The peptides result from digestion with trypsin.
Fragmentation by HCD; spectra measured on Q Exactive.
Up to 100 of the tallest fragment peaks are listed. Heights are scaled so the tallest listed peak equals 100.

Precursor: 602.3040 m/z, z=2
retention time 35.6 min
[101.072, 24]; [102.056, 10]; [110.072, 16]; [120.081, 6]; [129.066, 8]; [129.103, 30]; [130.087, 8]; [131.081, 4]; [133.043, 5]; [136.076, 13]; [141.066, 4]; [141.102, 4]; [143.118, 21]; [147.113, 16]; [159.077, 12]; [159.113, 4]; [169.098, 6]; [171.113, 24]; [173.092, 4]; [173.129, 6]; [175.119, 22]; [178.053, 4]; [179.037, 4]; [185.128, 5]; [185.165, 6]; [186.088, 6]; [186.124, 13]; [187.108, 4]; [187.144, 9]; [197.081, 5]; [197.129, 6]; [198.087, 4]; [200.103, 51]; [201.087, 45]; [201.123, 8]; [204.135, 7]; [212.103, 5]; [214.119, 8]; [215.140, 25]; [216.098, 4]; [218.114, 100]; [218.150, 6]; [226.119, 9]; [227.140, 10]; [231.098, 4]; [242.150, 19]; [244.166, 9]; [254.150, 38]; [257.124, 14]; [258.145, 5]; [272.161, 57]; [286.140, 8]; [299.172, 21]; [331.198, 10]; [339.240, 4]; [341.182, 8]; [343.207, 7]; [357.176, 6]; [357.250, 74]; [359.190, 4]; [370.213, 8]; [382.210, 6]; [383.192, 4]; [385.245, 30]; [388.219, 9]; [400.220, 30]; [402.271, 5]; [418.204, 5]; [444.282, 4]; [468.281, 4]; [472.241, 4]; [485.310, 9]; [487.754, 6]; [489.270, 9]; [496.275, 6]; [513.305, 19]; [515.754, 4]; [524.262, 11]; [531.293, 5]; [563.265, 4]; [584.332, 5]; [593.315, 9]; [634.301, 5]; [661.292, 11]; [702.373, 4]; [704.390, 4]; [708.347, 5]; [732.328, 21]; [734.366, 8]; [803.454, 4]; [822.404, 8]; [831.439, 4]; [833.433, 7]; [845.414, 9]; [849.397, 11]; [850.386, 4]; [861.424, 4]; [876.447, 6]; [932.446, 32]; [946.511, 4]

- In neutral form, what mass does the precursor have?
  In daltons, 1202.593, from (m/z − 1.00728) × 2.

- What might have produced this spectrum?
  1) TGISLANEQDR (0.99)

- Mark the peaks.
  y1 = 175.119; y3 = 418.204; y5 = 661.292; y6 = 732.328; y7 = 845.414; y8 = 932.446; b2 = 159.077; b3 = 272.161; b4 = 359.190; b2-H2O = 141.066; b3-H2O = 254.150; b4-H2O = 341.182; a2 = 131.081; a3 = 244.166; a4 = 331.198; immonium Q = 101.072; immonium E = 102.056